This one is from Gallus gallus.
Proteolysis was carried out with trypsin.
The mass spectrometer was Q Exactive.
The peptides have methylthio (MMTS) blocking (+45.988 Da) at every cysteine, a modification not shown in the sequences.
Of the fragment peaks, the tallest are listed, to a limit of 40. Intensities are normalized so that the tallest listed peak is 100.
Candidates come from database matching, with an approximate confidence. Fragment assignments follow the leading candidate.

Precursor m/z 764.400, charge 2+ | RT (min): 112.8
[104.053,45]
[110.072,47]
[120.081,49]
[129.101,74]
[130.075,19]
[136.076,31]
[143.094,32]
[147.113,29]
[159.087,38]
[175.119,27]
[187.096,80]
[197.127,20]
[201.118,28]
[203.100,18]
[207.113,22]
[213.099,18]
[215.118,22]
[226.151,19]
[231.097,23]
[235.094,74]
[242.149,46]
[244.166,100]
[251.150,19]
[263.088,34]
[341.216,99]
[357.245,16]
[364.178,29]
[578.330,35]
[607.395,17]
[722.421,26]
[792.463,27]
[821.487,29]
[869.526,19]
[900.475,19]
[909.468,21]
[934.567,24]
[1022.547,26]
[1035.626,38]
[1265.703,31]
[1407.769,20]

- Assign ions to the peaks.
  104.05 [Imm-M], 110.07 [Imm-H], 129.10 [y1-H2O], 147.11 [y1], 235.09 [a2], 244.17 [y2], 263.09 [b2], 357.25 [y3], 607.40 [y5], 722.42 [y6], 821.49 [y7], 934.57 [y8], 1035.63 [y9], 1265.70 [y11]

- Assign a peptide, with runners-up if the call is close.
  MMTETLVDLHLPK
Conf.: firm, 99%
Could also be: none close

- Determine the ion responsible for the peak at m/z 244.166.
  m/z 244.166 is assigned as y2, that is, the last 2 residues (PK), charge 1+.

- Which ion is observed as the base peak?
  The signal at m/z 244.166 is annotated y2: the last 2 residues (PK), charge 1+.

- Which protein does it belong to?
  Heterochromatin-associated protein MENT (SERPINB10, O73790), residues 291 to 303 (shared; other genes: 1).

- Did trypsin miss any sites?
  Missed cleavages: none.